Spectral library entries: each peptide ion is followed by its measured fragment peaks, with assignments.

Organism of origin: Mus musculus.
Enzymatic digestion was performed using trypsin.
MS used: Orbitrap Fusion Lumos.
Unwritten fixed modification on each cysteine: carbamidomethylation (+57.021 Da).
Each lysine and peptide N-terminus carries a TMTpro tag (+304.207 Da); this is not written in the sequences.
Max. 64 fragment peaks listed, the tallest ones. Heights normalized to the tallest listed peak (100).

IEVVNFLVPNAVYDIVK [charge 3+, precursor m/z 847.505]
110.071 4
120.081 45 imm. F
136.076 10 imm. Y
159.091 3
167.081 5
175.119 5
184.108 3 PN-CO internal
186.087 3 NA internal
197.128 2 VP internal
201.123 3 EV-CO internal
211.144 3
212.103 28 PN internal
213.087 3
214.118 8 VN internal
229.118 2 EV internal
230.170 13
232.177 3
233.165 3
234.124 3
255.145 3
283.140 55 PNA internal
305.214 14 cleaved tag
323.225 5
337.187 9
354.213 9
378.166 3 VYD internal
382.208 17 VPNA internal
388.288 8
390.303 9 a1
404.282 5
418.298 24 b1
451.320 70 y1
452.282 3
523.320 3
547.341 38 b2
548.375 6
550.388 41 y2
564.403 5
618.414 6 a3
632.393 8
646.409 66 b3
660.299 13 PNAVYD internal
663.472 17 y3
675.399 5
709.384 3
717.483 3 a4
745.477 63 b4
778.498 18 y4
780.420 5
831.525 5 a5
834.446 3
859.520 100 b5
941.561 29 y5
961.549 5
978.593 9 a6
1006.588 71 b6
1040.629 7 y6
1077.531 4
1091.678 3 a7
1102.648 3 b7-NH3
1119.671 32 b7
1190.746 3 a8
1218.740 19 b8
1322.761 14 y9
P(correct): 0.99

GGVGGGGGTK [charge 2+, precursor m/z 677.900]
141.102 6
158.092 6
161.092 12
171.076 11
171.113 12
173.149 9
175.119 12
175.156 6
181.097 10
181.581 18
189.087 15
199.107 8
213.087 4
230.170 79
232.176 16
240.098 5
268.129 9
272.088 6
286.140 8
305.214 43 cleaved tag
362.235 12 b1
388.287 16
393.254 5
419.257 43 b2
451.319 54 y1
464.191 5
490.331 29 a3
495.545 5
518.325 25 b3
548.372 29
552.367 9 y2
575.347 12 b4
580.362 50
609.390 8 y3
632.369 7 b5
666.409 8 y4
680.347 5
689.390 11 b6
723.429 9 y5
746.410 9 b7
766.463 24
780.452 11 y6
803.431 12 b8
822.383 5
837.474 23 y7
867.511 11
871.407 6
877.491 5
900.627 5
904.480 8 b9
922.491 7
964.563 6
993.561 6 y9
1003.356 7
1050.589 5
1061.602 7
1125.630 19
1158.125 5
1180.659 5
1192.102 5
1197.666 100
1199.672 79
1328.682 16
1361.570 5
P(correct): 0.99